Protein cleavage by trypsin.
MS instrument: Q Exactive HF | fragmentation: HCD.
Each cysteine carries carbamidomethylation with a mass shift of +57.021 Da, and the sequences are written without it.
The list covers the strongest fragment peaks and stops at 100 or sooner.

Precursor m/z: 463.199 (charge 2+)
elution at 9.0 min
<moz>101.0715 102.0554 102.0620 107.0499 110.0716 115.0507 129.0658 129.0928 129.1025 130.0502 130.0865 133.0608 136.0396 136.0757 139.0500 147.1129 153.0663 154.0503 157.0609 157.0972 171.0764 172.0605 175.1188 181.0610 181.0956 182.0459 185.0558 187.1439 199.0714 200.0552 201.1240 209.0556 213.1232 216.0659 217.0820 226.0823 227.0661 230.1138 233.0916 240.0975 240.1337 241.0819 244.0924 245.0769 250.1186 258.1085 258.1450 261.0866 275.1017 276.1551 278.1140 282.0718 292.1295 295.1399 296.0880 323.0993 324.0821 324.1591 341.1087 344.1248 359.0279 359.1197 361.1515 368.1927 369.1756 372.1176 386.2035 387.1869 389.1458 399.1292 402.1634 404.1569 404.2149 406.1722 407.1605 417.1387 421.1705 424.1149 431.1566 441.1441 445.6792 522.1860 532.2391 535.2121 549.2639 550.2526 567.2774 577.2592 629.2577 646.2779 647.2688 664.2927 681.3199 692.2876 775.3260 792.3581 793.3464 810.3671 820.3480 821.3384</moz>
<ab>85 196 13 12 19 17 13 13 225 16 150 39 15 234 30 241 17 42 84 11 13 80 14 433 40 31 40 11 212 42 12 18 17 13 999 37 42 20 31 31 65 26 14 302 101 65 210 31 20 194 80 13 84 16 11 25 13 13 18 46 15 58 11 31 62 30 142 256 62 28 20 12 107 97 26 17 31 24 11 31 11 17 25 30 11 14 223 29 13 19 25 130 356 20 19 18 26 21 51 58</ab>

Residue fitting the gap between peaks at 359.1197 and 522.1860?
Spacing 163.0663 -> tyrosine (Y), residue mass 163.0633.

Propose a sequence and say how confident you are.
- DENYQEK - 0.99

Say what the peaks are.
147.1129 -> y1, 276.1551 -> y2, 404.2149 -> y3, 567.2774 -> y4, 681.3199 -> y5, 810.3671 -> y6, 245.0769 -> b2, 359.1197 -> b3, 522.1860 -> b4, 129.1025 -> y1-18, 130.0865 -> y1-17, 258.1450 -> y2-18, 386.2035 -> y3-18, 387.1869 -> y3-17, 549.2639 -> y4-18, 550.2526 -> y4-17, 664.2927 -> y5-17, 792.3581 -> y6-18, 227.0661 -> b2-18, 341.1087 -> b3-18, 217.0820 -> a2, 226.0823 -> internal EN-18, 230.1138 -> internal QE-28, 240.0975 -> internal QE-18, 244.0924 -> internal EN, 250.1186 -> internal NY-28, 258.1085 -> internal QE, 278.1140 -> internal NY, 292.1295 -> internal YQ, 406.1722 -> internal NYQ, 421.1705 -> internal YQE, 535.2121 -> internal ENYQ, 101.0715 -> imm Q, 102.0554 -> imm E, 136.0757 -> imm Y